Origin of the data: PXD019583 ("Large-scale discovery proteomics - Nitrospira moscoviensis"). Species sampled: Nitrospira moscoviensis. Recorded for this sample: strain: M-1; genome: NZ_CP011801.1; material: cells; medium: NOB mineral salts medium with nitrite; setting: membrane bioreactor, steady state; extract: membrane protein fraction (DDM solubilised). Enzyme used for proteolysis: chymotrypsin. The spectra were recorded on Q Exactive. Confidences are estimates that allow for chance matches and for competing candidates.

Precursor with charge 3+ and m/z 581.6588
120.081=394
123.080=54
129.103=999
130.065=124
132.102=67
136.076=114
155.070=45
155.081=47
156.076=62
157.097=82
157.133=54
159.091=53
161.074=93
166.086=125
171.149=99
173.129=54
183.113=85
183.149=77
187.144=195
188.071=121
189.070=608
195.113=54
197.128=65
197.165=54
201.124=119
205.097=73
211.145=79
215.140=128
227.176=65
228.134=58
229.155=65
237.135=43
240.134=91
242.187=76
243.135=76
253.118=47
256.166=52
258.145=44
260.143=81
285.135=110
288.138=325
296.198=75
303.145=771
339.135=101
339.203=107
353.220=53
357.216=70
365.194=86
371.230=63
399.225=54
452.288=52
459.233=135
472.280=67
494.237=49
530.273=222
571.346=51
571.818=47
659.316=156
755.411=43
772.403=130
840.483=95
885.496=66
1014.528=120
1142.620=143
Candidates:
1. MGVVTIKELLEAGVHF (99%)
Modified residues: none; Molecular formula: C80H131N19O22S; Theoretical neutral mass: 1741.9437 Da; Bonds covered: 10 of 15; Species: Nitrospira moscoviensis; Observed mass: 1741.955 Da; Order not shown by the fragments: M1-G2, V4-I6, E8-L9, G13-V14
Assignments:
120.081  immonium F
129.103  internal-GV-CO
157.097  internal-GV
161.074  a2
166.086  y1
173.129  internal-VT-CO
183.113  internal-VT-H2O
187.144  internal-TI-CO
189.070  b2
197.128  internal-TI-H2O
201.124  internal-VT
215.140  internal-TI
227.176  internal-LL
228.134  internal-AGV
237.135  internal-VH
240.134  internal-KE-H2O
242.187  internal-IK
243.135  internal-EL
256.166  internal-GVV
258.145  internal-KE
260.143  a3
285.135  y2-H2O
288.138  b3
303.145  y2
353.220  internal-IKE-H2O
357.216  internal-GVVT
365.194  internal-AGVH
371.230  internal-IKE
459.233  y4
472.280  internal-TIKE
530.273  y5
571.818  y10^2
659.316  y6
772.403  y7
1014.528  y9
1142.620  y10